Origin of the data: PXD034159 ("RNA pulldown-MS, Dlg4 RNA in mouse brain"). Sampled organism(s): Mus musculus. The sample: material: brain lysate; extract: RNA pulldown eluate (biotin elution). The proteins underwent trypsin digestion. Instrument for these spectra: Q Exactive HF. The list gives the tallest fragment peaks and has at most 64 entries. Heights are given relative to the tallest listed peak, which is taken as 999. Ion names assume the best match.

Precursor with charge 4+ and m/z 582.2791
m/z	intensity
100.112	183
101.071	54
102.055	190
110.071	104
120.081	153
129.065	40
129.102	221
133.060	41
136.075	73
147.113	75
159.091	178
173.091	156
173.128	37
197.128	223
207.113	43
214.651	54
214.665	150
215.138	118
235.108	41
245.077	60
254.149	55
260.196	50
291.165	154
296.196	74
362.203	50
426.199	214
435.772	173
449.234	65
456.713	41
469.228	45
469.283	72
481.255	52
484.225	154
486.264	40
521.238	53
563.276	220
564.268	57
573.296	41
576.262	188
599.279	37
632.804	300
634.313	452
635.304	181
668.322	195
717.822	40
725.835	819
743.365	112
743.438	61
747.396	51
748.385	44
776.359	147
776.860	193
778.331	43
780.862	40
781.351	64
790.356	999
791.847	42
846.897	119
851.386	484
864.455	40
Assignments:
ion	m/z
imm. Q	101.071
imm. E	102.055
imm. H	110.071
y1-H2O	129.102
y1	147.113
y4-NH3++	173.091
internal-DE	245.077
y3	291.165
y4	362.203
y5	449.234
b12+++	484.225
y6	563.276
b9++	576.262
b10++	632.804
y7	634.313
b11++	668.322
b12++	725.835
y8	747.396
b13-H2O++	781.351
b13++	790.356
b14++	846.897
First choice: RHAEQERDELADEIANSASGK [very strong, 99%]
Mods: none; Theoretical neutral mass: 2325.0945 Da; Error: -3.1 ppm; Explained intensity: 55%; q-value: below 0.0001; Source protein: Myosin-10 (Myh10, Q61879); Residues: 1704-1724; Taxon: Mus musculus; Measured neutral mass: 2325.087 Da